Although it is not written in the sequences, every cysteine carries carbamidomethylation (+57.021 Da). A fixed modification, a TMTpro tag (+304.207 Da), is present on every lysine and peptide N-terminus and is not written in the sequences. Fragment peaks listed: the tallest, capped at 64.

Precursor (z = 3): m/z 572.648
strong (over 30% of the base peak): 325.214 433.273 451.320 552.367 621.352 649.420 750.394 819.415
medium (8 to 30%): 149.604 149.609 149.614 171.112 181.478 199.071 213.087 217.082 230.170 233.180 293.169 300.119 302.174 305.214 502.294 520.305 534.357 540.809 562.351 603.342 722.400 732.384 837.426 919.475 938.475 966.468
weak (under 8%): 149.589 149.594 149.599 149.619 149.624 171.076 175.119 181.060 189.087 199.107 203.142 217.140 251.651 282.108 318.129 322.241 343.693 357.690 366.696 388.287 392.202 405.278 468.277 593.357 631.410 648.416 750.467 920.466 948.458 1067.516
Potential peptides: {"QSTESETPTK": "confident"}
Mods: only the fixed ones
Elemental formula: C60[13C]14H124N14[15N]4O27
Calculated mass: 1714.9234 Da
Intensity explained: 72%
Bonds covered: 9 of 9
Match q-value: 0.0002
From protein: GRB2-associated-binding protein 1 (Gab1, Q9QYY0)
Position in protein: 683-692
Protein's organism: Mus musculus
Peaks accounted for: 649.42 is y3 | 552.37 is y2 | 451.32 is y1 | 750.39 is b4 | 433.27 is b1 | 325.21 is y3^2 | 621.35 is b3 | 819.42 is b5-H2O | 520.31 is b2 | 966.47 is b6 | 837.43 is b5 | 603.34 is b3-H2O | 305.21 is whole tag | 199.07 is int. ES-H2O | 722.40 is a4 | 217.08 is int. ES | 171.11 is int. TP-CO | 502.29 is b2-H2O | 938.48 is a6 | 300.12 is int. STE-H2O | 732.38 is b4-H2O | 534.36 is y2-H2O | 948.46 is b6-H2O | 593.36 is a3 | 750.47 is y4 | 405.28 is a1 | 189.09 is int. ST | 199.11 is int. TP | 318.13 is int. STE | 171.08 is int. ST-H2O | 631.41 is y3-H2O | 1067.52 is b7

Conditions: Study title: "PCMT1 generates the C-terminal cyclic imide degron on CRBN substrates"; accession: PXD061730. Organisms in this study: Homo sapiens and Mus musculus. Recorded for this sample: run type: fraction series; material: hippocampus; tmt channels: wild type and Crbn knockout mice (4 each); fraction: 10. Enzyme: trypsin. Fragment spectra were generated by HCD and measured on Orbitrap Eclipse.